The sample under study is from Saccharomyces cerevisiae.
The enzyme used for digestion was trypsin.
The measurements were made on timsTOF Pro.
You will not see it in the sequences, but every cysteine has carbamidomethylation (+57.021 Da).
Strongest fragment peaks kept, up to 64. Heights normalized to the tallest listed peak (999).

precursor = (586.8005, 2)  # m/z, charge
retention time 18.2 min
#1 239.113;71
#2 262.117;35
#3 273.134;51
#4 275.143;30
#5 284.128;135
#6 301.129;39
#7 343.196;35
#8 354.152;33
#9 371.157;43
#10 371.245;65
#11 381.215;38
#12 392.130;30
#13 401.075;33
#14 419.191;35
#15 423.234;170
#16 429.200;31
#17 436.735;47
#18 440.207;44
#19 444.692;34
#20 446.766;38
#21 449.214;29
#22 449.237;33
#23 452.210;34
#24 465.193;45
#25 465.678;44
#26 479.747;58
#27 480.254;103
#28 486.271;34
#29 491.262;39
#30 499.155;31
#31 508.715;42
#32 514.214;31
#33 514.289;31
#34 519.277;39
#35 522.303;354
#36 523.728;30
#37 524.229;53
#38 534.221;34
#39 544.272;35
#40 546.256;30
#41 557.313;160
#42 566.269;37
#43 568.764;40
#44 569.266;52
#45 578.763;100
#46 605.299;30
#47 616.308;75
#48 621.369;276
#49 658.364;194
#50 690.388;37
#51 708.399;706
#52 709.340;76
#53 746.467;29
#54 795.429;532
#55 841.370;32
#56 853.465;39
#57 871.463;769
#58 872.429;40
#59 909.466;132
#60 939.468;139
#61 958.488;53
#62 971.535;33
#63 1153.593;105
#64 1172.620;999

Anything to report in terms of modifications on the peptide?
No, none to report.

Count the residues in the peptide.
Peptide length = 10 residues.

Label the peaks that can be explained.
423.234 is y3 +FTR; 522.303 is y4 +V; 621.369 is y5 +V; 708.399 is y6 +S; 871.463 is y7 +Y; 465.193 is b4; 690.388 is y6-H2O; 853.465 is y7-H2O; 534.221 is b5-H2O; 449.237 is VYSV internal

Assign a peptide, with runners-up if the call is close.
DSVYSVVFTR (0.99)

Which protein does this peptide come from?
General transcriptional corepressor TUP1 (TUP1, P16649), residues 577 to 586.

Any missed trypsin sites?
Missed sites: 0.